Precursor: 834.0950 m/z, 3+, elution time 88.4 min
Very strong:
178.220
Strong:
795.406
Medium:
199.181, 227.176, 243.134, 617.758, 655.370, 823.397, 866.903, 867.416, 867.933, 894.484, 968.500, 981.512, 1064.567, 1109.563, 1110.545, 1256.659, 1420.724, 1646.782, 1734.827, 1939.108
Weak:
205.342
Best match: ILELEGISPEYFQSVSFSGK(+114.04)R
Assignment confidence: 0.90
Elemental formula: C113H174N28O36 | Monoisotopic mass: 2499.2646 Da | Error: -0.6 ppm | Matched intensity: 35% | Cleavages seen: 9 of 20 | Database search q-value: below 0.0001 | Species: Homo sapiens | Order not fixed by the main ion series: E3-G6, P9-Y11, S16-R21
Fragment ions:
199.181,a2
227.176,b2
655.370,b6
795.406,y6
823.397,y13^2+
866.903,y14^2+
894.484,y7
981.512,y8
1109.563,y9
1256.659,y10

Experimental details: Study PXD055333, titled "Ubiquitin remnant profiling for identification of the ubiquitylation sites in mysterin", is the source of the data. This sample is of Homo sapiens origin. The study maps ubiquitylation sites in the ubiquitin ligase mysterin by ubiquitin remnant (K-ε-GG) profiling. HEK293T cells transiently expressed FLAG-tagged wild-type mysterin or its RING finger, RZ finger, ATPase, or combined mutants, or an empty mock control, each in duplicate. Sample conditions: strain: HEK293T; material: cells; genotype: mysterin wild type overexpression; extract: K-ε-GG ubiquitin remnant peptide enrichment. Protein digestion was performed with trypsin. Fragmentation: HCD; instrument: Orbitrap Fusion Lumos.